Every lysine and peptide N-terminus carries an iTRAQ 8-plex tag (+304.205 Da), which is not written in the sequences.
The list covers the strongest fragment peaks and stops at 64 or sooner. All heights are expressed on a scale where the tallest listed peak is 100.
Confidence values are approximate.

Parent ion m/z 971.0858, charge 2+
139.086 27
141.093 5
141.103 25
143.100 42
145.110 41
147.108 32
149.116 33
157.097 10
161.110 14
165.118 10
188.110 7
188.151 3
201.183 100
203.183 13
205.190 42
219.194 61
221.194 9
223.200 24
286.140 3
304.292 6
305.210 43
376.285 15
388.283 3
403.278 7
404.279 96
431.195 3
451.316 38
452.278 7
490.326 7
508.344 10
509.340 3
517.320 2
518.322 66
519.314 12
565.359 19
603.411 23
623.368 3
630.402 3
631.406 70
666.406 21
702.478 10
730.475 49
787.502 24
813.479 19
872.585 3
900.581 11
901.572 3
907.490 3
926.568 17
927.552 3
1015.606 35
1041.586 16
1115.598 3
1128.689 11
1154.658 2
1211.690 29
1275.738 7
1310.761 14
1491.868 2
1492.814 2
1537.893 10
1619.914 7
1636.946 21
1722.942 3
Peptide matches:
1. VNLVGIDIFTNK - very high, 99%
PTMs: only the fixed ones; Intensity explained: 52%; Bond coverage: 11 of 11; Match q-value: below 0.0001; From protein: Eukaryotic translation initiation factor 5A (A0A3Q1G010); Location: 57-68; Taxon: Acanthochromis polyacanthus; Order not fixed by the main ion series: none
Peak annotations:
157.097 → VG internal
286.140 → GID internal
305.210 → cleaved tag
376.285 → a1
404.279 → b1
451.316 → y1
490.326 → a2
518.322 → b2
565.359 → y2
603.411 → a3
631.406 → b3
666.406 → y3
702.478 → a4
730.475 → b4
787.502 → b5
813.479 → y4
872.585 → a6
900.581 → b6
926.568 → y5
1015.606 → b7
1041.586 → y6
1128.689 → b8
1154.658 → y7
1211.690 → y8
1310.761 → y9
1537.893 → y11

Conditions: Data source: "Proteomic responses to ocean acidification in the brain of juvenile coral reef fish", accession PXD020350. Sampled organism(s): Acanthochromis polyacanthus. Experimental condition: material: whole brain; time: juvenile, 5 weeks old; extract: protein, tryptic peptides, SCX fractionated; mixed channels: control and elevated CO2 (short-term, long-term, inter-generational) for sensitive and tolerant parental phenotypes. Enzymatic digestion was performed using trypsin. Instrument for these spectra: Q Exactive HF.